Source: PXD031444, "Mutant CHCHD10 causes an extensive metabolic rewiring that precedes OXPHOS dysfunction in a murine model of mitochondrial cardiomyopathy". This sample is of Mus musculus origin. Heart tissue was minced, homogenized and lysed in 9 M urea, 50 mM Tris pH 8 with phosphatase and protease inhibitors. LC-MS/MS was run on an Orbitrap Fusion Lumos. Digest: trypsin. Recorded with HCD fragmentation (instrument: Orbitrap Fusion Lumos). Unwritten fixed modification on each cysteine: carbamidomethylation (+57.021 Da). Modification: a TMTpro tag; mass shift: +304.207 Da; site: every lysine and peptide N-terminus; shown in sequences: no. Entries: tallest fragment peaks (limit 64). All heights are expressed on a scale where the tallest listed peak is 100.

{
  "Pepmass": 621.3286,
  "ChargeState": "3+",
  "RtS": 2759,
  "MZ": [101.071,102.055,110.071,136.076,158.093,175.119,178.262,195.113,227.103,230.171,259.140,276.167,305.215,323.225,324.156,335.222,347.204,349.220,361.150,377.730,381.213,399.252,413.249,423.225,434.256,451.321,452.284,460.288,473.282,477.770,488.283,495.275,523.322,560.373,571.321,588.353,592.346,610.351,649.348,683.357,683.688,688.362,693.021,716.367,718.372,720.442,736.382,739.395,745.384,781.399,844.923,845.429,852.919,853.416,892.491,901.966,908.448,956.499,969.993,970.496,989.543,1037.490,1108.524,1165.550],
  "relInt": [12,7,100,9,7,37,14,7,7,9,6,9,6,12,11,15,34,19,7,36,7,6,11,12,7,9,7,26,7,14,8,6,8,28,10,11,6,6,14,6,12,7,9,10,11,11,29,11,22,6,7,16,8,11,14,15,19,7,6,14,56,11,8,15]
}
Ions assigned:
* 175.119 = y1 +R
* 720.442 = y6
* 892.491 = y8 +GD
* 989.543 = y9 +P
* 495.275 = y9++
* 434.256 = b1 +E
* 649.348 = b3 +SQ
* 736.382 = b4 +S
* 970.496 = b6 +HP
* 158.093 = y1-NH3
* 718.372 = b4-H2O
* 101.071 = Imm-Q
* 102.055 = Imm-E
* 110.071 = Imm-H
* 305.215 = tag ion
Candidates, best first:
#1 ESQSHPGDFVLSVR (0.98)
PTMs: only the fixed ones
Monoisotopic mass: 1860.9655 Da
Bonds covered: 7 of 13
Species: Mus musculus
Observed mass: 1860.964 Da
Order taken from the database: S2-Q3, G7-D8, F9-V13